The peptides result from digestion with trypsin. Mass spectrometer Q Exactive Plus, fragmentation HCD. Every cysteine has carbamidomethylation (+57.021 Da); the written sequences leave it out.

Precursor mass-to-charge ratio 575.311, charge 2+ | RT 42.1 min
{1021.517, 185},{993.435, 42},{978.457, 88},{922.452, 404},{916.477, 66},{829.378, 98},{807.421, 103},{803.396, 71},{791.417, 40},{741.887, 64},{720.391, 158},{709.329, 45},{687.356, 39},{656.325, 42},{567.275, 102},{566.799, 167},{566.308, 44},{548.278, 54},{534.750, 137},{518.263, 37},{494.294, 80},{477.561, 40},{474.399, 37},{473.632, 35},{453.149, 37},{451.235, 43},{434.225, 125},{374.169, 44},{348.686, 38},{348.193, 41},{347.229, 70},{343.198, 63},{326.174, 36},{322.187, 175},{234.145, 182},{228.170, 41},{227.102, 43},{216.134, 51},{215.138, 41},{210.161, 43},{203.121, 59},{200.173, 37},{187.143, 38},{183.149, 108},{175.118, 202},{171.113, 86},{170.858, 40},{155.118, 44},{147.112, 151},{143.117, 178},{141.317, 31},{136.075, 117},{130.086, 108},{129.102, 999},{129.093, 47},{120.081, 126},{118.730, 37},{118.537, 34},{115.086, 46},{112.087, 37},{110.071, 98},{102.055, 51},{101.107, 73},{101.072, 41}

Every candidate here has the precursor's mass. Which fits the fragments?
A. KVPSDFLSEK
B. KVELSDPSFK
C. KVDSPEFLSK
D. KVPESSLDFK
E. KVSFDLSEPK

The answer is KVDSPEFLSK, option C.

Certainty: very high
Matched peaks: 147.112: y(1) | 234.145: y(2) | 347.229: y(3) | 494.294: y(4) | 720.391: y(6) | 807.421: y(7) | 922.452: y(8) | 1021.517: y(9) | 228.170: b(2) | 343.198: b(3) | 656.325: b(6) | 803.396: b(7) | 916.477: b(8) | 129.102: y(1)-H2O | 130.086: y(1)-NH3 | 216.134: y(2)-H2O | 210.161: b(2)-H2O | 326.174: b(3)-NH3 | 101.107: a(1) | 200.173: a(2) | 566.308: p-H2O 2+ | 566.799: p-NH3 2+ | 348.193: FLS internal | 374.169: PEF internal | 102.055: immonium E | 120.081: immonium F